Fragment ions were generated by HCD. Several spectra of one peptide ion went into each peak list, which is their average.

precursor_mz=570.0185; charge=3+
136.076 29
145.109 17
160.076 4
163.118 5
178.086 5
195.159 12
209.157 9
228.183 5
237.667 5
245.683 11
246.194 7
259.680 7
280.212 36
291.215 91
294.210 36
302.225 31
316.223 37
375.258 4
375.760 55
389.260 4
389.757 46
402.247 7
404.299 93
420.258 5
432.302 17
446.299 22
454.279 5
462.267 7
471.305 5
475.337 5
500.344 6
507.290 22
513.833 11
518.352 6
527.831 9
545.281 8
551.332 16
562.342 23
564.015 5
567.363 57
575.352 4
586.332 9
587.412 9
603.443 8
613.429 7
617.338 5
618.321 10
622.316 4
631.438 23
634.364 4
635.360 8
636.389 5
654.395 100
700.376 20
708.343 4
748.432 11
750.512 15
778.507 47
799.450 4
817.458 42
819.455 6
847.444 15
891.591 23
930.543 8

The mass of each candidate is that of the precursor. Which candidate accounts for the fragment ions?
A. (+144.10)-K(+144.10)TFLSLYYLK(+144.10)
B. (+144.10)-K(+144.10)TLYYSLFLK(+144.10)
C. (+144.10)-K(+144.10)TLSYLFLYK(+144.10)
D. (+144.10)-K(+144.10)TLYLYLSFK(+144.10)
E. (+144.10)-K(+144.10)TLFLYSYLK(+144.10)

E - (+144.10)-K(+144.10)TLFLYSYLK(+144.10). b and y ions with a match: 9 for A, 7 for B, 8 for C, 7 for D and 16 for E.

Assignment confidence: high, 99%
Peak assignments: 291.215 (y1); 404.299 (y2); 567.363 (y3); 654.395 (y4); 817.458 (y5); 930.543 (y6); 209.157 (b1++); 518.352 (b2); 259.680 (b2++); 631.438 (b3); 316.223 (b3++); 778.507 (b4); 389.757 (b4++); 891.591 (b5); 446.299 (b5++); 527.831 (b6++); 636.389 (y4-H2O); 799.450 (y5-H2O); 500.344 (b2-H2O); 613.429 (b3-H2O); 562.342 (b7-H2O++); 603.443 (a3); 750.512 (a4); 564.015 (precursor-H2O+++); 136.076 (imm(Y)); 145.109 (whole tag)